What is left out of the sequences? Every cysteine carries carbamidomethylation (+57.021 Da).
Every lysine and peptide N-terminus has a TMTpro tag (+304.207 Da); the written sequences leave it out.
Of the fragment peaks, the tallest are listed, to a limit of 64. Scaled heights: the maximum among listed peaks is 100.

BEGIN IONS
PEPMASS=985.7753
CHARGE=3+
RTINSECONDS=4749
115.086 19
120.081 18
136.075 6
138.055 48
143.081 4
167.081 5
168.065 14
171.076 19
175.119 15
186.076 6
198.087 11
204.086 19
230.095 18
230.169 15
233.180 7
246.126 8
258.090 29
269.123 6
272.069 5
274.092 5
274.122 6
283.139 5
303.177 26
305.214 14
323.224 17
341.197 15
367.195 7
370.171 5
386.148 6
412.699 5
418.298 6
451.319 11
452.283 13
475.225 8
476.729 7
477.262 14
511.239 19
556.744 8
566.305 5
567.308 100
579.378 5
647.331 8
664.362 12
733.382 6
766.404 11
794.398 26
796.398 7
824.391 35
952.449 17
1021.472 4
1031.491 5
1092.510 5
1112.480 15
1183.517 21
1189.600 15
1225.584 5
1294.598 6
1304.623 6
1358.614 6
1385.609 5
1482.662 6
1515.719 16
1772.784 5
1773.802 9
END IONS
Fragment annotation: {"1304.623": "y12", "1515.719": "y14", "452.283": "b1", "567.308": "b2", "664.362": "b3", "824.391": "b4", "952.449": "b5", "1112.480": "b6", "1183.517": "b7", "274.122": "y2-H2O", "796.398": "a4", "386.148": "internal PCQ", "120.081": "imm. F", "305.214": "tag ion"}
Suggested sequence: FDPCQCAPCPNNGRPTLSGTECL
Confidence in the match: 90%
Competing matches: none in contention
Molecular formula: C115[13C]7H192N34[15N]2O41S4; Calculated monoisotopic mass: 2954.3104 Da; Cleavages seen: 9 of 22; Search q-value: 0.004; Protein: Complement component C6 (C6, P13671); Protein positions: 518-540; Measured neutral mass: 2954.304 Da; Specificity: one end was not made by the enzyme

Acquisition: The biological material was derived from Homo sapiens. The digesting enzyme was trypsin. Setup: Orbitrap Exploris 480, HCD.